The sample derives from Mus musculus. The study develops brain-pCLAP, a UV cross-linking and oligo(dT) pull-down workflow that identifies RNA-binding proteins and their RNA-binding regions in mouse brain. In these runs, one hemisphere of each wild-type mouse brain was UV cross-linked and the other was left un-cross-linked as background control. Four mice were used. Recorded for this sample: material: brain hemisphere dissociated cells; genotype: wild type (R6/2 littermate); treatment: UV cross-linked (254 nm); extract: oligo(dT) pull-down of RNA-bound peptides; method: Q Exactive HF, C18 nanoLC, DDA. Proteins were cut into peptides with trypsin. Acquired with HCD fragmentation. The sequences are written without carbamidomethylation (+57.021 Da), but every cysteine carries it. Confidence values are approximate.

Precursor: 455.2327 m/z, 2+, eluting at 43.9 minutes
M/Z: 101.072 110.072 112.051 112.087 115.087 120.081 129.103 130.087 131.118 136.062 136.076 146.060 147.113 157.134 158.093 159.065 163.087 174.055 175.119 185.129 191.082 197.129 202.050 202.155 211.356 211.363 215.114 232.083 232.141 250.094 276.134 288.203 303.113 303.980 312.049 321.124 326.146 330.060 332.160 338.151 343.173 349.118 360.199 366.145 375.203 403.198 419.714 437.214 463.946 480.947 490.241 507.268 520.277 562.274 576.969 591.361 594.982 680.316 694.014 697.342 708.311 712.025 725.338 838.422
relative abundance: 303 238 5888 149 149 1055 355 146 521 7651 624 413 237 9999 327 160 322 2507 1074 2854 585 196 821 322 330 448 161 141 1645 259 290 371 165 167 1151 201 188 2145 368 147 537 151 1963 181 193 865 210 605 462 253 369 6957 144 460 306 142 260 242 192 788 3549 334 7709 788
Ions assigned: 101.072 is immonium Q | 112.087 is immonium R-NH3 | 120.081 is immonium F | 157.134 is a2 | 158.093 is y1-NH3 | 175.119 is y1 | 185.129 is b2 | 215.114 is y2-NH3 | 232.141 is y2 | 276.134 is internal FQ | 332.160 is internal LW(diox) | 338.151 is internal W(diox)F-CO | 343.173 is y3-NH3 | 360.199 is y3 | 366.145 is internal W(diox)F | 375.203 is a3 | 403.198 is b3 | 419.714 is y6^2 | 490.241 is y4-NH3 | 507.268 is y4 | 708.311 is y5-NH3 | 725.338 is y5 | 838.422 is y6
Top candidate: ALW(diox)FQGR
Estimated probability: 0.90
Mods: dioxidation on W3 | Theoretical neutral mass: 908.4505 Da | Precursor error: +0.4 ppm | Explained intensity: 57% | Backbone bonds with an ion: 6 of 6 | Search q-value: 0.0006 | Observed mass: 908.451 Da